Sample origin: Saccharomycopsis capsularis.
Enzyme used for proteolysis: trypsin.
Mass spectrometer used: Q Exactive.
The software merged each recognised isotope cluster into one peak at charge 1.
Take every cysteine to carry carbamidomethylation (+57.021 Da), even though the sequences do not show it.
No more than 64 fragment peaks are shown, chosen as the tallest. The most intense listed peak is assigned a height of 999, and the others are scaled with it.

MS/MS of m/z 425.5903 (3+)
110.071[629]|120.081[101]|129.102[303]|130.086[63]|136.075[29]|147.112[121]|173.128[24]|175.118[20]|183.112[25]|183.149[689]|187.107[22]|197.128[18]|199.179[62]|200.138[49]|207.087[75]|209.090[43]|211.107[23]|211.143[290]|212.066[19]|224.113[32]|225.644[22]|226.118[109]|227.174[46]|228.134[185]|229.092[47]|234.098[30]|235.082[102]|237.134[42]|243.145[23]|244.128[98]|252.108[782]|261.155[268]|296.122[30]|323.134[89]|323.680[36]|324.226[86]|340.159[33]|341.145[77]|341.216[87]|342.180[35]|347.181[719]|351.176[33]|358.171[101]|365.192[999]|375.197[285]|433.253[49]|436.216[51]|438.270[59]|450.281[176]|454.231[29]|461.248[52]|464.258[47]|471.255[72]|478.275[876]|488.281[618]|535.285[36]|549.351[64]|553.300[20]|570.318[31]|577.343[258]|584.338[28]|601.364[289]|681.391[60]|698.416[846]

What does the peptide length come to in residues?
Residue count: 11.

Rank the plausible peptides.
HNLLVPILNNK, probability 99%

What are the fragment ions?
* 110.071 = immonium H
* 129.102 = y1-H2O
* 130.086 = y1-NH3
* 147.112 = y1
* 183.149 = internal PI-CO
* 197.128 = internal VP
* 199.179 = internal LL-CO
* 200.138 = internal NL-CO
* 211.143 = internal PI
* 224.113 = a2
* 227.174 = internal LL
* 228.134 = internal NL
* 229.092 = internal NN
* 234.098 = b2-H2O
* 235.082 = b2-NH3
* 243.145 = y2-H2O
* 244.128 = y2-NH3
* 252.108 = b2
* 261.155 = y2
* 324.226 = internal PIL
* 341.216 = internal NLL
* 347.181 = b3-H2O
* 358.171 = y3-NH3
* 365.192 = b3
* 375.197 = y3
* 438.270 = internal PILN
* 450.281 = a4
* 461.248 = b4-NH3
* 471.255 = y4-NH3
* 478.275 = b4
* 488.281 = y4
* 549.351 = a5
* 577.343 = b5
* 584.338 = y5-NH3
* 601.364 = y5
* 681.391 = y6-NH3
* 698.416 = y6

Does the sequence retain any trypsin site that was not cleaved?
Missed sites: 0.

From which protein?
Proteasome regulatory particle lid subunit (DASC09_059780, A0AAV5QVT5, Saccharomycopsis crataegensis), residues 36 to 46.

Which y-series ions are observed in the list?
y1, y2, y3, y4, y5 and y6.

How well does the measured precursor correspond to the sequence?
Error in ppm: -1.2 (calculated m/z 425.5908).